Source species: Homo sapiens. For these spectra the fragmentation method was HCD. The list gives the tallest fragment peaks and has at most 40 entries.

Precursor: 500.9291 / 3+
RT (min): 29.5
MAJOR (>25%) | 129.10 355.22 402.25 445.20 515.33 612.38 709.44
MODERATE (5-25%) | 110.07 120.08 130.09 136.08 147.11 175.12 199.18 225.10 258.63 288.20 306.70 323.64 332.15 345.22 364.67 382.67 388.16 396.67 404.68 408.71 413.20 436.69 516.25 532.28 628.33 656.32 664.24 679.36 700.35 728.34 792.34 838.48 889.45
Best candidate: KYSHM[Oxidation]EPPLGGLR, probability 0.99
Molecular formula: C66H105N19O19S; Calculated monoisotopic mass: 1499.7555 Da; Share of listed intensity explained: 72%; Bond coverage: 8 of 12; Species: Homo sapiens; Measured neutral mass: 1499.765 Da
Fragment matches: immonium H 110.07 | immonium Y 136.08 | y(1) 175.12 | internal SH 225.10 | b(4)++ 258.63 | y(2) 288.20 | y(6)++ 306.70 | b(5)-NH3++ 323.64 | b(5)++ 332.15 | y(7)++ 355.22 | b(6)-NH3++ 388.16 | b(6)++ 396.67 | y(4) 402.25 | b(7)-NH3++ 436.69 | b(7)++ 445.20 | y(5) 515.33 | b(4) 516.25 | y(6) 612.38 | y(7) 709.44 | b(6)-CH4SO 728.34 | b(6) 792.34 | y(8) 838.48